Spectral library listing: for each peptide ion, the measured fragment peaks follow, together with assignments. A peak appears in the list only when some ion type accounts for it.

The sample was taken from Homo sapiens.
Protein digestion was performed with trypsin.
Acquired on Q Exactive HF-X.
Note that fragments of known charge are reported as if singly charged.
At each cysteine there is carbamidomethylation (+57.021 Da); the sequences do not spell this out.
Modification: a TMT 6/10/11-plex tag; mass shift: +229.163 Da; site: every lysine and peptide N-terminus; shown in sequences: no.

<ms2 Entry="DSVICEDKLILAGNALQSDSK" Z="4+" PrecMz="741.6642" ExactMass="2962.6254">
<mz_values>101.071 102.055 133.043 157.133 158.092 172.072 185.128 186.088 198.087 199.181 216.098 227.175 230.170 242.150 243.109 314.146 345.197 356.195 376.276 427.230 432.230 463.308 473.292 503.304 531.297 578.334 602.335 644.382 647.358 665.367 715.415 762.366 775.415 776.398 793.425 906.510 1048.483 1405.740 1490.829 1500.813 1518.825 1603.916 1613.894 1631.909 1744.993 1816.030 1873.051 1959.105 1987.094 2030.135 2040.120 2058.133 2171.209</mz_values>
<intensity_values>6 3 6 5 2 4 5 2 3 2 2 2 44 5 10 6 6 3 28 6 3 48 2 2 14 22 4 16 3 55 3 7 18 12 29 4 11 70 14 3 100 10 4 80 45 22 19 7 48 4 3 40 3</intensity_values>
<annotation>"imm. Q" "imm. E" "imm. C(cam)" "internal LA-CO" "internal NA-CO" "internal GN" "internal LA" "internal NA" "internal QS-H2O" "internal LI-CO" "internal QS" "internal LI" "whole tag" "internal LQ" "internal AGN" "internal AGNA" "b(1)" "internal LAGN" "y(1)" "internal NALQ" "b(2)" "y(2)" "internal DK" "a(3)" "b(3)" "y(3)" "internal EDK" "b(4)" "y(4)-H2O" "y(4)" "internal EDKL" "internal CEDK" "y(5)-H2O" "y(5)-NH3" "y(5)" "y(6)" "b(7)" "b(8)" "a(9)" "b(9)-H2O" "b(9)" "a(10)" "b(10)-H2O" "b(10)" "b(11)" "b(12)" "b(13)" "a(14)" "b(14)" "a(15)" "b(15)-H2O" "b(15)" "b(16)"</annotation>
</ms2>
ID confidence: confident, 99%

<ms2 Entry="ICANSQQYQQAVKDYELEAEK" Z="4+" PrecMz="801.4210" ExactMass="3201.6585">
<mz_values>101.071 102.055 136.076 215.139 216.098 230.170 243.134 257.125 292.129 315.259 343.254 376.276 420.188 473.292 487.307 503.286 505.319 528.373 572.362 574.323 576.357 643.398 660.368 688.366 705.399 747.403 757.388 775.398 818.483 875.463 886.433 903.457 947.529 1003.522 1014.492 1031.516 1110.590 1166.584 1194.579 1225.617 1322.635 1450.695 1521.734 1582.875 1681.944 1752.982 1864.017 1881.040 1992.082 2009.101 2093.088 2172.163</mz_values>
<intensity_values>29 7 75 6 14 100 7 18 21 6 20 72 8 10 11 39 53 6 8 34 80 9 7 74 39 8 40 83 32 12 18 63 10 10 14 87 13 7 32 10 7 7 8 43 40 56 30 39 24 23 12 28</intensity_values>
<annotation>"imm. Q" "imm. E" "imm. Y" "internal EL-CO" "internal SQ" "whole tag" "internal EL" "internal QQ" "internal QY" "a(1)" "b(1)" "y(1)" "internal QQY" "internal KD" "y(2)-H2O" "b(2)" "y(2)" "internal AVK" "internal VKD" "b(3)" "y(3)" "internal AVKD" "a(4)" "b(4)" "y(4)" "a(5)" "b(5)-H2O" "b(5)" "y(5)" "a(6)" "b(6)-NH3" "b(6)" "y(6)" "a(7)" "b(7)-NH3" "b(7)" "y(7)" "a(8)" "b(8)" "y(8)" "b(9)" "b(10)" "b(11)" "y(9)" "y(10)" "y(11)" "y(12)-NH3" "y(12)" "y(13)-NH3" "y(13)" "b(14)" "y(14)"</annotation>
</ms2>
ID confidence: confident, 99%